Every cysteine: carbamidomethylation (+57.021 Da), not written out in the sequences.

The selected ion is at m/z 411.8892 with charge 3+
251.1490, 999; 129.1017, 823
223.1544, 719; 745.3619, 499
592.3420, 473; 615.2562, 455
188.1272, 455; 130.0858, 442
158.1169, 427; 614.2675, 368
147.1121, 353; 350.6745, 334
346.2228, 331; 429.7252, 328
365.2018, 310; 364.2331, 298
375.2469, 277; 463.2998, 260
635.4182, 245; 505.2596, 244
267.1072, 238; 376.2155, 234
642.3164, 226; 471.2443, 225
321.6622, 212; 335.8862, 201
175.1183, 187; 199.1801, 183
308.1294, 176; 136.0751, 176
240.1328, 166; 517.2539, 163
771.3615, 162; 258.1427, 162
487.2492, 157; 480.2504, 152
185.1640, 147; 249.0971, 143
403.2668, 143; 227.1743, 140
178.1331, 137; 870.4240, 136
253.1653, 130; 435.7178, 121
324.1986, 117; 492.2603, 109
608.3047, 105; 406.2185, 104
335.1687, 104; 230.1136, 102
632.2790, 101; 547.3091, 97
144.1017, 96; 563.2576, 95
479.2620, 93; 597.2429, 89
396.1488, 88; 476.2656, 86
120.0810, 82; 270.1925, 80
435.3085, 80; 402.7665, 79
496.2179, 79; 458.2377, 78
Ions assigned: 147.1121 (y1 +K), 376.2155 (y3 +TQ), 505.2596 (y4 +E), 642.3164 (y5 +H), 321.6622 (y5++), 771.3615 (y6 +E), 870.4240 (y7 +V), 435.7178 (y7++), 492.2603 (y8++ +L), 251.1490 (b2 +HL), 364.2331 (b3 +L), 463.2998 (b4 +V), 592.3420 (b5 +E), 365.2018 (b6++ +H), 429.7252 (b7++ +E), 480.2504 (b8++ +T), 129.1017 (y1-H2O), 130.0858 (y1-NH3), 258.1427 (y2-NH3), 487.2492 (y4-H2O), 346.2228 (b3-H2O), 471.2443 (b8-H2O++), 223.1544 (a2), 435.3085 (a4), 406.2185 (precursor-NH3+++), 199.1801 (internal LL-CO), 227.1743 (internal LL), 230.1136 (internal TQ), 249.0971 (internal EH-H2O), 267.1072 (internal EH), 396.1488 (internal EHE), 479.2620 (internal LVEH)
Sequences that fit:
#1 HLLVEHETQK | confident, 99%
Mods: none; Explained intensity: 59%; Backbone bonds with an ion: 8 of 9; Observed mass: 1232.646 Da; Order not fixed by the main ion series: H1-L2

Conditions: Derived from Homo sapiens. Sample details: run type: fraction series; strain: HEK293; material: cells; dose: 1 mg peptide; fraction: 03. Fragmentation was carried out by HCD.